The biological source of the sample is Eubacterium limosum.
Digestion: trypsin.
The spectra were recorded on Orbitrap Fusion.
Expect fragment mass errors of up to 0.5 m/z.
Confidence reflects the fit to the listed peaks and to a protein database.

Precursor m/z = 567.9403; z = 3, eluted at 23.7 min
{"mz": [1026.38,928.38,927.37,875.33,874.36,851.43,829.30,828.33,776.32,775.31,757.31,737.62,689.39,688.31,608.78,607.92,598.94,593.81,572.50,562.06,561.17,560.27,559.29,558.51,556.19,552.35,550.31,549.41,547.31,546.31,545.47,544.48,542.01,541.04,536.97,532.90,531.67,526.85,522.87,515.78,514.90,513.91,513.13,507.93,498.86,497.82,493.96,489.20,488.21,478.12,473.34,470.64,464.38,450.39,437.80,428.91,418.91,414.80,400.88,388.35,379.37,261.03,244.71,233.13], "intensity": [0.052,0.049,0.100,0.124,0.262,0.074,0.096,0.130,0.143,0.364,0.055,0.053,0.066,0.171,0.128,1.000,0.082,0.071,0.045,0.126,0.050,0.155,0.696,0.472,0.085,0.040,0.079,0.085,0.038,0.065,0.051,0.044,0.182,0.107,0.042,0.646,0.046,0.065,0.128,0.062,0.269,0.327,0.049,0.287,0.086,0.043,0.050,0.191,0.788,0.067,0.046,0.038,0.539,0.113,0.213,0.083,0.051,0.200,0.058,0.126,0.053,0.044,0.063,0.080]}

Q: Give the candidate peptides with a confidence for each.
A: FAHAAC(cam)VAVSEAPSER (confidence 99%)

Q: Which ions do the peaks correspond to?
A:
m/z 244.71: y4²⁺
m/z 388.35: y7²⁺
m/z 414.80: b8²⁺
m/z 428.91: y8-H2O²⁺
m/z 437.80: y8²⁺
m/z 464.38: b9²⁺
m/z 473.34: y9²⁺
m/z 488.21: y4
m/z 489.20: y4 13C
m/z 498.86: b10-H2O²⁺
m/z 507.93: b10²⁺
m/z 513.91: y10-H2O²⁺
m/z 522.87: y10²⁺
m/z 559.29: y5
m/z 560.27: y5 13C
m/z 562.06: prec-H2O³⁺
m/z 598.94: b12-H2O²⁺
m/z 607.92: b12²⁺
m/z 688.31: y6
m/z 689.39: y6 13C
m/z 775.31: y7
m/z 776.32: y7 13C
m/z 828.33: b8
m/z 874.36: y8
m/z 875.33: y8 13C
m/z 927.37: b9

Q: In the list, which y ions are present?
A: y4, y5, y6, y7, y8, y9 and y10.